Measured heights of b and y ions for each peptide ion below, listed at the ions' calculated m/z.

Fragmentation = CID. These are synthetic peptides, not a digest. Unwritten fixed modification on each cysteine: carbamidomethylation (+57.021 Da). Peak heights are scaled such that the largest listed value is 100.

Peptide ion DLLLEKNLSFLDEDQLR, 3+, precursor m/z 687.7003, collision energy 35
"229.118","13" <b2>
"288.203","4" <y2>
"330.669","1" <y5(2+)>
"342.202","20" <b3>
"388.183","5" <y6(2+)>
"416.262","4" <y3>
"444.725","15" <y7(2+)>
"455.286","13" <b4>
"470.279","4" <b8(2+)>
"513.795","4" <b9(2+)>
"518.259","35" <y8(2+)>
"531.289","17" <y4>
"561.775","31" <y9(2+)>
"584.329","13" <b5>
"587.329","11" <b10(2+)>
"618.317","15" <y10(2+)>
"643.871","21" <b11(2+)>
"660.331","32" <y5>
"675.338","12" <y11(2+)>
"701.385","2" <b12(2+)>
"712.424","1" <b6>
"739.386","14" <y12(2+)>
"765.906","8" <b13(2+)>
"775.358","70" <y6>
"803.907","39" <y13(2+)>
"823.420","6" <b14(2+)>
"826.467","9" <b7>
"860.449","100" <y14(2+)>
"887.449","5" <b15(2+)>
"888.442","22" <y7>
"916.991","39" <y15(2+)>
"939.551","23" <b8>
"943.991","10" <b16(2+)>
"973.533","2" <y16(2+)>
"1026.583","14" <b9>
"1035.510","7" <y8>
"1122.543","3" <y9>
"1173.651","9" <b10>
"1286.735","1" <b11>

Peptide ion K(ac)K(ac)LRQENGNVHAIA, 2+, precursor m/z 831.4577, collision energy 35
"411.235","4" <y4>
"510.303","1" <y5>
"576.810","4" <b9(2+)>
"610.404","1" <b4>
"626.344","5" <b10(2+)>
"661.352","1" <y12(2+)>
"681.368","15" <y7>
"694.873","51" <b11(2+)>
"730.392","100" <b12(2+)>
"738.462","6" <b5>
"746.405","1" <y13(2+)>
"786.934","88" <b13(2+)>
"795.411","8" <y8>
"867.505","4" <b6>
"981.548","2" <b7>
"1038.569","1" <b8>
"1152.612","4" <b9>
"1208.613","1" <y11>
"1251.680","26" <b10>

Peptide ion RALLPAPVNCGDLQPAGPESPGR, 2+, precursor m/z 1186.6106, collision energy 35
"416.225","9" <y4>
"454.314","2" <b4>
"622.404","3" <b6>
"642.321","2" <y6>
"699.342","4" <y7>
"818.525","2" <b8>
"867.432","13" <y9>
"932.568","3" <b9>
"979.002","3" <b19(2+)>
"995.490","2" <y10>
"1022.518","1" <b20(2+)>
"1073.042","1" <y21(2+)>
"1092.598","3" <b10>
"1108.575","100" <y11>
"1149.620","3" <b11>
"1223.601","1" <y12>
"1264.647","86" <b12>
"1280.623","3" <y13>
"1377.731","3" <b13>
"1440.654","2" <y14>
"1505.789","15" <b14>
"1554.697","2" <y15>
"1673.879","3" <b16>
"1730.901","3" <b17>
"1750.818","4" <y17>
"1918.908","5" <y19>
"1956.996","9" <b19>

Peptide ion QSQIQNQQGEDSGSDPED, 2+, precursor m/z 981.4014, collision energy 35
"344.156","2" <b3>
"360.140","69" <y3>
"457.241","16" <b4>
"475.167","21" <y4>
"562.199","4" <y5>
"585.299","38" <b5>
"619.221","18" <y6>
"699.342","12" <b6>
"706.253","27" <y7>
"821.280","59" <y8>
"827.401","35" <b7>
"950.322","11" <y9>
"955.459","43" <b8>
"1007.344","53" <y10>
"1012.481","13" <b9>
"1135.402","47" <y11>
"1141.523","69" <b10>
"1256.550","20" <b11>
"1263.461","24" <y12>
"1343.582","31" <b12>
"1377.504","58" <y13>
"1400.604","11" <b13>
"1487.636","31" <b14>
"1505.562","18" <y14>
"1602.663","100" <b15>

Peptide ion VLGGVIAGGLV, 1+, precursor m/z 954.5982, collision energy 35
"327.203","1" <b4>
"426.271","4" <b5>
"529.334","5" <y6>
"539.355","9" <b6>
"610.392","12" <b7>
"667.414","8" <b8>
"724.435","36" <b9>
"742.446","6" <y9>
"837.519","100" <b10>
"855.530","2" <y10>

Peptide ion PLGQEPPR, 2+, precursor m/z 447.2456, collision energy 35
"175.119","2" <y1>
"211.144","20" <b2>
"268.166","6" <b3>
"272.172","4" <y2>
"369.224","52" <y3>
"396.224","13" <b4>
"398.719","9" <y7(2+)>
"498.267","19" <y4>
"525.267","24" <b5>
"622.320","2" <b6>
"626.326","9" <y5>
"683.347","100" <y6>
"796.431","13" <y7>

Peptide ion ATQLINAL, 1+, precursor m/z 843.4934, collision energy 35
"301.151","4" <b3>
"317.182","1" <y3>
"414.235","18" <b4>
"430.266","2" <y4>
"527.319","35" <b5>
"543.350","3" <y5>
"641.362","15" <b6>
"671.409","4" <y6>
"712.399","100" <b7>

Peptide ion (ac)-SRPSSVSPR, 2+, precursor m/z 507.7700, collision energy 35
"175.119","17" <y1>
"229.640","1" <y4(2+)>
"272.172","13" <y2>
"273.156","4" <y5(2+)>
"286.151","43" <b2>
"316.672","2" <y6(2+)>
"359.204","11" <y3>
"365.198","21" <y7(2+)>
"372.188","4" <b7(2+)>
"383.204","3" <b3>
"443.249","17" <y8(2+)>
"458.272","15" <y4>
"470.236","10" <b4>
"545.304","12" <y5>
"557.268","6" <b5>
"632.336","15" <y6>
"656.336","13" <b6>
"729.389","100" <y7>
"743.368","43" <b7>
"840.421","7" <b8>
"885.490","3" <y8>

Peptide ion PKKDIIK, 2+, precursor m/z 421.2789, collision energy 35
"147.113","17" <y1>
"226.155","37" <b2>
"235.142","4" <b4(2+)>
"244.658","2" <y4(2+)>
"260.197","7" <y2>
"291.684","2" <b5(2+)>
"348.226","12" <b6(2+)>
"354.250","11" <b3>
"373.281","55" <y3>
"469.277","19" <b4>
"488.308","15" <y4>
"582.361","11" <b5>
"616.403","100" <y5>
"695.445","77" <b6>
"744.498","15" <y6>